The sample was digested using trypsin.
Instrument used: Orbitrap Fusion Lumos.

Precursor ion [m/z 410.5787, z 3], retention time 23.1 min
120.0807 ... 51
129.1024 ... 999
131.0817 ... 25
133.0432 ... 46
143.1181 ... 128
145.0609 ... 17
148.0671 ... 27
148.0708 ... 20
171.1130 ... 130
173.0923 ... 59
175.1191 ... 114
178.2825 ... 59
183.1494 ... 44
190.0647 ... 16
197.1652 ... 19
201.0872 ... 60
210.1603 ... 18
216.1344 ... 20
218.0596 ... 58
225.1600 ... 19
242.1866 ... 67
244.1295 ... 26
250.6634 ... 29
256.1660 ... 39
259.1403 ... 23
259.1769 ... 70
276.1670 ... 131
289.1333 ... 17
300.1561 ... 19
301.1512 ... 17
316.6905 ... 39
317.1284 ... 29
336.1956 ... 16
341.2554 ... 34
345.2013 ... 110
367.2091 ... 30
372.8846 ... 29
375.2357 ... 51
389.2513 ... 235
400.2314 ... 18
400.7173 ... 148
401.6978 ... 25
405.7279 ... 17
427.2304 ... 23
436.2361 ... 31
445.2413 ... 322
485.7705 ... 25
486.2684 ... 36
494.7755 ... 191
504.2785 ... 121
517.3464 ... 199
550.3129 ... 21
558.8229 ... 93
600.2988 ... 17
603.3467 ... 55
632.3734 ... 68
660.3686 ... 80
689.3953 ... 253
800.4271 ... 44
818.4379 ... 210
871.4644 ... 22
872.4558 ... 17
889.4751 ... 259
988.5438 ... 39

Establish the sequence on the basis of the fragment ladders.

The precursor ion (m/z 410.5787, charge 3+) has a neutral mass of 1228.714 Da.

y ions read from the C-terminal end; the starting point is water plus a proton (19.018):
y1 175.1191: +156.1013 = R
y2 276.1670: +101.0479 = T
y3 389.2513: +113.0843 = L/I
y4 517.3464: +128.0951 = K
y5 632.3734: +115.0270 = D
y6 689.3953: +57.0219 = G
y7 818.4379: +129.0426 = E
y8 889.4751: +71.0372 = A
y9 988.5438: +99.0687 = V
From the last y ion to the whole peptide (MH+): 241.18 = possibly K + L/I

b ions, from the N-terminus, starting at a proton (1.007):
b2 242.1866: +241.1793 = possibly K + L/I
b3 341.2554: +99.0688 = V

From these steps alone: <gap 241.1793>VAEGDKLTR. Read L as L or I.

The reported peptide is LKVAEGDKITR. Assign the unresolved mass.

241.1793 = LK (calculated 241.179)
The whole peptide comes to 1228.714 Da, against 1228.714 measured.

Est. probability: 0.99
Peaks accounted for: 175.12 is y1 +R | 276.17 is y2 +T | 389.25 is y3 +I | 517.35 is y4 +K | 259.18 is y4²⁺ | 632.37 is y5 +D | 316.69 is y5²⁺ | 689.40 is y6 +G | 345.20 is y6²⁺ | 818.44 is y7 +E | 889.48 is y8 +A | 445.24 is y8²⁺ | 988.54 is y9 +V | 494.78 is y9²⁺ | 558.82 is y10²⁺ +K | 372.88 is y10³⁺ | 242.19 is b2 +LK | 341.26 is b3 +V | 259.14 is y2-NH3 | 250.66 is y4-NH3²⁺ | 336.20 is y6-H2O²⁺ | 800.43 is y7-H2O | 400.72 is y7-H2O²⁺ | 871.46 is y8-H2O | 872.46 is y8-NH3 | 436.24 is y8-H2O²⁺ | 485.77 is y9-H2O²⁺ | 550.31 is y10-NH3²⁺ | 225.16 is b2-NH3 | 143.12 is int VA-CO | 171.11 is int VA | 173.09 is int AE-CO | 201.09 is int AE | 216.13 is int DK-CO | 244.13 is int DK | 300.16 is int VAE | 301.15 is int GDK